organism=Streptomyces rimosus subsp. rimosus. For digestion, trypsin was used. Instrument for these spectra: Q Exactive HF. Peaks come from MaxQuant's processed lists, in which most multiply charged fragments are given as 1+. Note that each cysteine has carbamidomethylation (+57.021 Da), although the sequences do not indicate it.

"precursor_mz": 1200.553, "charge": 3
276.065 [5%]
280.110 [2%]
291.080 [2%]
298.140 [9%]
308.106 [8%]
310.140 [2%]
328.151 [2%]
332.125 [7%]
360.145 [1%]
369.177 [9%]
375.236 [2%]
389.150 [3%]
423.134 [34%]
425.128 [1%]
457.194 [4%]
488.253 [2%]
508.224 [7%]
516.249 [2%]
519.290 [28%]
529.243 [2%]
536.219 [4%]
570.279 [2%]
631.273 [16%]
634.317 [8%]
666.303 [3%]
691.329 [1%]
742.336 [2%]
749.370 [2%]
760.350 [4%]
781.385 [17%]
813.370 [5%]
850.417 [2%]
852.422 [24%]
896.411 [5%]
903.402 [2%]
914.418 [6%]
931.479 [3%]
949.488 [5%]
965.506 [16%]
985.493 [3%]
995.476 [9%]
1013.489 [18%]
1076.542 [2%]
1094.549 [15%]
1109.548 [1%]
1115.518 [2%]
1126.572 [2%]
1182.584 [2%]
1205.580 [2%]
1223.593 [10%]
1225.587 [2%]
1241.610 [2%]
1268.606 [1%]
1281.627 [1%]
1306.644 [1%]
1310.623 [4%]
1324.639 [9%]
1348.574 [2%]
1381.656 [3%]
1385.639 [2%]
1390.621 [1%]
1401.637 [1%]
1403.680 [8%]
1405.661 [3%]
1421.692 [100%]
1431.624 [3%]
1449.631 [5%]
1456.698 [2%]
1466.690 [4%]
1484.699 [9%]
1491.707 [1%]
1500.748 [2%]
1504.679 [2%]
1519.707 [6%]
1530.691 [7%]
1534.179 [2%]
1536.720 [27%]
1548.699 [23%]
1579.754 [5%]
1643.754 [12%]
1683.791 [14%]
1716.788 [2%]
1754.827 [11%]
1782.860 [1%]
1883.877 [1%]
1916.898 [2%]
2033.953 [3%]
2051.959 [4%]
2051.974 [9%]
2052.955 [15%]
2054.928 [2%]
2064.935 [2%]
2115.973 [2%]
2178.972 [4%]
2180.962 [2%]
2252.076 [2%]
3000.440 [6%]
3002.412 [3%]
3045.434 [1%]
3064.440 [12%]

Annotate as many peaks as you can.
  276.065 CD internal
  280.110 a_2
  298.140 PAE internal
  308.106 b_2
  310.140 PTE-H2O internal
  328.151 PTE internal
  369.177 PAEA internal
  375.236 y_3
  389.150 CDL internal
  423.134 b_3
  457.194 PTEE internal
  508.224 a_4
  516.249 PAEAF internal
  519.290 y_5
  529.243 PGVM[Oxidation]Q internal
  536.219 b_4
  570.279 PTEEL internal
  631.273 PAEAFD internal
  634.317 y_6
  666.303 PGVM[Oxidation]QH internal
  760.350 y_14-NH3++
  781.385 y_7
  852.422 y_8
  914.418 b_16-H2O++
  965.506 y_9
  1076.542 y_10-H2O
  1094.549 y_10
  1205.580 y_11-H2O
  1223.593 y_11
  1268.606 y_23++
  1324.639 y_12
  1348.574 b_11
  1385.639 b_12-CH4SO
  1401.637 b_25-NH3++
  1403.680 y_13-H2O
  1421.692 y_13
  1431.624 b_12-H2O
  1449.631 b_12
  1484.699 b_13-CH4SO
  1519.707 y_14-NH3
  1530.691 b_13-H2O
  1536.720 y_14
  1548.699 b_13
  1683.791 y_15
  1716.788 b_15
  1754.827 y_16
  1883.877 y_17
  2033.953 y_19-H2O
  2051.959 y_19
  2178.972 b_19
  2252.076 y_21
  3000.440 y_28-CH4SO
  3064.440 y_28

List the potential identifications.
{"FCDLPGVM[Oxidation]QHFTVPAEAFDPTEELAFDGSSIR": 0.98}

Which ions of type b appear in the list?
b2, b3, b4, b11, b12, b13, b15 and b19.

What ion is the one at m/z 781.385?
m/z 781.385 is labelled y_7, which refers to the last 7 residues (FDGSSIR), charge 1+.

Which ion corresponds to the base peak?
The peak at m/z 1421.692 is y_13: the last 13 residues (PTEELAFDGSSIR), charge 1+.

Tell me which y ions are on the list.
y3, y5, y6, y7, y8, y9, y10, y11, y12, y13, y14, y15, y16, y17, y19, y21, y23 and y28.